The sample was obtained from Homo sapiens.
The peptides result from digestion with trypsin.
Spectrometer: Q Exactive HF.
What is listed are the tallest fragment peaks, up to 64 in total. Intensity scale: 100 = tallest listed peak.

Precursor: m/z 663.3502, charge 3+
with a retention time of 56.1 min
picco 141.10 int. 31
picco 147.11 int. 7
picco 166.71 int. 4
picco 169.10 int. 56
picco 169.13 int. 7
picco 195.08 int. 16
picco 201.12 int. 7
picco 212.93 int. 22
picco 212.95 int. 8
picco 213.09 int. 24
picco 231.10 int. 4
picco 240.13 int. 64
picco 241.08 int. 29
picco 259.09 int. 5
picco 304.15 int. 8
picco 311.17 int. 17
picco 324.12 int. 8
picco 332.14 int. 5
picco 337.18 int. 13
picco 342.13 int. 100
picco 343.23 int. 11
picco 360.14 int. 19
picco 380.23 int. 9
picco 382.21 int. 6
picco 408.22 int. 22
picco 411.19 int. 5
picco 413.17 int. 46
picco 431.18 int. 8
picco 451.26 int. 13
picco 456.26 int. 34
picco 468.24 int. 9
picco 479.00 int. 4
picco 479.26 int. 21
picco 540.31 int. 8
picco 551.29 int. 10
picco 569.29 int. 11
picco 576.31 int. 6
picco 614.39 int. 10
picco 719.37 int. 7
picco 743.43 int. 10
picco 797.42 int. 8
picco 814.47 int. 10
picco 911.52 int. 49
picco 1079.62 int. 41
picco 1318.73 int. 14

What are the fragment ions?
147.11 → y1
343.23 → y3
614.39 → y5
743.43 → y6
814.47 → y7
911.52 → y8
456.26 → y8++
1079.62 → y10
540.31 → y10++
1318.73 → y13
259.09 → b2
360.14 → b3
431.18 → b4
241.08 → b2-H2O
342.13 → b3-H2O
413.17 → b4-H2O
231.10 → a2
332.14 → a3
141.10 → AP-CO internal
169.10 → AP internal
240.13 → APA internal
311.17 → APAA internal
337.18 → PAAP internal
408.22 → PAAPA internal
479.26 → PAAPAA internal
569.29 → PAEK[Acetyl]T internal

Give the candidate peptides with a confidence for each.
- [Acetyl]-SETAPAAPAAPAPAEK[Acetyl]TPVK (confidence 0.98)

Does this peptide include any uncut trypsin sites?
The peptide contains none.